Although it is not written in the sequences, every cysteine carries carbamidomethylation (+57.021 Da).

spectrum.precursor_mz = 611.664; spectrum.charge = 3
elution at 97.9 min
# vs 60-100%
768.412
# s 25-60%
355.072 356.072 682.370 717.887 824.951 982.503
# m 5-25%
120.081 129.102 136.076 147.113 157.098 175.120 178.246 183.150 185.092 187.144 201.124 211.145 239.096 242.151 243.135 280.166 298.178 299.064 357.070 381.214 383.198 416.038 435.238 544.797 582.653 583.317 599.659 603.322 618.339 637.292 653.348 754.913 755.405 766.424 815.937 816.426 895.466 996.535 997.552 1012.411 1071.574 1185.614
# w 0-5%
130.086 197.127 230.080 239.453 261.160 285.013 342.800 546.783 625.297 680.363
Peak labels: 175.120 is y1+; 618.339 is y10++; 682.370 is y11++; 717.887 is y12++; 768.412 is y13++; 824.951 is y14++; 582.653 is y15+++; 185.092 is b2+; 298.178 is b3+; 1071.574 is y9-NH3+; 280.166 is b3-H2O+; 381.214 is b4-H2O+; 157.098 is a2+; 183.150 is internal-PL-CO; 211.145 is internal-PL; 120.081 is imm F
Suggested sequence: SPLTAQFFSQNRPIAR (0.90)
Modified residues: none
Molecular formula: C82H129N25O23
Calculated monoisotopic mass: 1831.9693 Da
Backbone bonds with an ion: 7 of 15
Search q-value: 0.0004
Neutral mass: 1831.970 Da

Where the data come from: Origin (species): Caenorhabditis elegans. Sample conditions: material: whole body; genotype: wild type; treatment: Escherichia coli OP50 (control); time: 12 h post L4 (young adult); medium: peptone-free medium plates. Enzymatic digestion was performed using trypsin. Fragmentation was carried out by HCD, with Orbitrap Fusion Lumos as the instrument.